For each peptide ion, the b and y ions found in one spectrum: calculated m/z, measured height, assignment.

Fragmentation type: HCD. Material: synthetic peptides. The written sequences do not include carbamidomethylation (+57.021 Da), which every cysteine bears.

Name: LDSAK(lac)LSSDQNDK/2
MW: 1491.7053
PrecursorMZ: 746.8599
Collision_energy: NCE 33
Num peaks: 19
147.113 6 y1
229.118 28 b2
262.140 6 y2
316.150 17 b3
376.183 18 y3
387.187 6 b4
504.241 14 y4
553.770 4 y9²⁺
587.304 9 b5
619.268 13 y5
632.804 1 y11²⁺
700.388 2 b6
706.300 30 y6
793.332 100 y7
906.416 93 y8
1106.532 30 y9
1177.570 9 y10
1264.602 10 y11
1379.629 5 y12

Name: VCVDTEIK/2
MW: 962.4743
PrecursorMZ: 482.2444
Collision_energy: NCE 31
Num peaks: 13
147.113 36 y1
260.106 59 b2
260.197 40 y2
359.175 8 b3
389.239 9 y3
432.710 20 y7²⁺
474.202 2 b4
490.287 33 y4
605.314 54 y5
704.292 1 b6
704.383 100 y6
817.376 2 b7
864.413 85 y7

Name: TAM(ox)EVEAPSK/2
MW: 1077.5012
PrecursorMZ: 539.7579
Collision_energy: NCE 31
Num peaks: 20
147.113 90 y1
173.092 67 b2
234.145 18 y2
315.676 1 y6²⁺
320.127 23 b3
331.198 100 y3
380.198 4 y7²⁺
402.235 53 y4
449.170 12 b4
453.715 52 y8²⁺
489.234 6 y9²⁺
531.277 68 y5
548.238 5 b5
630.346 46 y6
677.281 4 b6
759.388 75 y7
845.371 1 b8
906.424 50 y8
932.403 1 b9
977.461 2 y9

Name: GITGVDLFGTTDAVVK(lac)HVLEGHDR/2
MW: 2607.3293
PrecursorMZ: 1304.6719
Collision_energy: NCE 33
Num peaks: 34
171.113 18 b2
175.119 46 y1
272.160 16 b3
290.146 13 y2
329.182 22 b4
427.205 12 y3
428.250 14 b5
484.226 94 y4
543.277 29 b6
613.269 43 y5
656.361 16 b7
716.389 6 y12²⁺
726.353 70 y6
803.430 6 b8
825.421 54 y7
874.950 8 y15²⁺
903.461 6 y16²⁺
962.480 100 y8
976.995 9 y17²⁺
1033.537 23 y18²⁺
1091.050 11 y19²⁺
1140.585 4 y20²⁺
1162.596 97 y9
1177.573 5 b12
1219.619 8 y22²⁺
1261.665 75 y10
1360.733 27 y11
1431.770 66 y12
1546.797 27 y13
1647.845 43 y14
1748.893 25 y15
1783.922 6 b17
1805.914 79 y16
1952.982 36 y17

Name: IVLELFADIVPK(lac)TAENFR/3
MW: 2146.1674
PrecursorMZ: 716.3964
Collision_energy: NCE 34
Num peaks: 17
175.119 15 y1
213.160 13 b2
326.244 4 b3
436.230 6 y3
455.286 14 b4
517.767 35 y8²⁺
565.273 4 y4
568.370 7 b5
636.310 9 y5
715.439 7 b6
737.358 34 y6
786.476 4 b7
901.503 19 b8
937.474 12 y7
1034.526 100 y8
1133.595 5 y9
1361.706 4 y11

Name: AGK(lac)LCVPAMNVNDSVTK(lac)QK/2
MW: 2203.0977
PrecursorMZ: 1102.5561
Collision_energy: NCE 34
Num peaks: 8
147.113 7 y1
329.182 100 b3
442.266 13 b4
475.287 11 y3
576.335 17 y4
762.436 16 y6
991.505 9 y8
1503.747 32 y13

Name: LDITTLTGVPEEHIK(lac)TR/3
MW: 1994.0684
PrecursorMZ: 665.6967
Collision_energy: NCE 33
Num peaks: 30
175.119 3 y1
229.118 18 b2
276.167 3 y2
342.202 6 b3
363.716 3 y5²⁺
428.238 3 y6²⁺
443.250 5 b4
476.283 9 y3
492.759 2 y7²⁺
541.285 79 y8²⁺
544.298 3 b5
589.367 9 y4
590.820 3 y9²⁺
619.330 6 y10²⁺
657.382 1 b6
669.854 13 y11²⁺
726.426 11 y5
776.920 4 y13²⁺
827.444 3 y14²⁺
855.468 9 y6
860.462 1 b15²⁺
883.986 1 y15²⁺
941.499 1 y16²⁺
984.511 6 y7
1081.564 100 y8
1180.632 3 y9
1237.654 10 y10
1338.701 8 y11
1406.716 1 b13
1552.833 1 y13

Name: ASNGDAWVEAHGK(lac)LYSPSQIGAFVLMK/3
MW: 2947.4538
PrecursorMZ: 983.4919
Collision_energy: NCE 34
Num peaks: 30
147.113 38 y1
159.076 25 b2
273.119 6 b3
278.153 51 y2
330.141 15 b4
391.237 45 y3
445.168 23 b5
490.306 30 y4
516.205 11 b6
595.834 17 y11²⁺
637.374 27 y5
702.284 8 b7
708.411 9 y6
765.433 90 y7
801.353 13 b8
878.517 47 y8
974.522 17 y17²⁺
1006.575 18 y9
1093.607 35 y10
1138.491 10 b11
1190.660 100 y11
1217.135 13 y21²⁺
1252.654 24 y22²⁺
1277.692 53 y12
1395.629 20 b13
1440.755 26 y13
1508.713 13 b14
1553.840 18 y14
1671.776 11 b15
1810.977 10 y16

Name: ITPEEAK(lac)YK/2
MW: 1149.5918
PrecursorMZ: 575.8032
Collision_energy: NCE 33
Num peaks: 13
147.113 8 y1
215.139 16 b2
310.176 7 y2
420.211 1 y6²⁺
468.737 100 y7²⁺
510.292 9 y3
519.261 5 y8²⁺
581.329 13 y4
710.372 34 y5
839.415 36 y6
936.467 60 y7
1004.494 1 b8
1037.515 3 y8

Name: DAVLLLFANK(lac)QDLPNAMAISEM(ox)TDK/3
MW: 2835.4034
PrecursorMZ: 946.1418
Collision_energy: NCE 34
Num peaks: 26
147.113 15 y1
187.071 31 b2
262.140 6 y2
286.140 100 b3
363.187 15 y3
399.224 74 b4
510.223 9 y4
512.308 53 b5
625.392 18 b6
639.265 7 y5
662.300 31 y12²⁺
718.842 6 y13²⁺
726.297 27 y6
772.460 5 b7
776.355 14 y14²⁺
839.382 14 y7
840.384 6 y15²⁺
843.497 6 b8
910.419 19 y8
1041.459 21 y9
1112.496 15 y10
1157.656 11 b10
1226.539 11 y11
1323.592 56 y12
1436.676 9 y13
1551.703 7 y14

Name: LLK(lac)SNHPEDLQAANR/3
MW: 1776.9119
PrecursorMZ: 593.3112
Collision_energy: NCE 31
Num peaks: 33
145.085 1 y2²⁺
175.119 17 y1
216.122 1 y4²⁺
227.175 19 b2
289.162 7 y2
336.693 1 y6²⁺
360.199 5 y3
394.206 1 y7²⁺
427.292 8 b3
431.236 23 y4
496.264 1 b8²⁺
507.254 17 y9²⁺
514.324 1 b4
553.777 3 b9²⁺
559.295 14 y5
575.784 17 y10²⁺
628.366 1 b5
632.805 9 y11²⁺
672.379 16 y6
674.349 2 b11²⁺
676.321 31 y12²⁺
765.425 5 b6
776.379 100 y13²⁺
787.406 8 y7
802.407 15 b14²⁺
832.921 29 y14²⁺
916.448 6 y8
1013.501 50 y9
1106.548 4 b9
1150.560 3 y10
1219.632 1 b10
1264.603 1 y11
1351.635 2 y12

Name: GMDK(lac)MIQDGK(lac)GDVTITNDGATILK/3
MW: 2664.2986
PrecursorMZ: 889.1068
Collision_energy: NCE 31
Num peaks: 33
147.113 34 y1
187.144 20 y3²⁺
189.069 5 b2
260.197 24 y2
304.096 7 b3
373.281 1 y3
466.756 4 y9²⁺
474.329 16 y4
496.215 3 b8²⁺
504.212 26 b4
545.366 6 y5
602.387 11 y6
635.253 26 b5
717.414 13 y7
748.337 20 b6
760.342 3 b13²⁺
831.457 31 y8
876.395 12 b7
932.505 100 y9
959.492 30 y18²⁺
974.953 1 b17²⁺
991.422 2 b8
1016.034 1 y19²⁺
1045.589 26 y10
1048.444 1 b9
1060.977 3 b19²⁺
1146.636 40 y11
1245.705 3 y12
1248.560 10 b10
1417.753 11 y14
1420.608 1 b12
1519.677 1 b13
1674.891 1 y16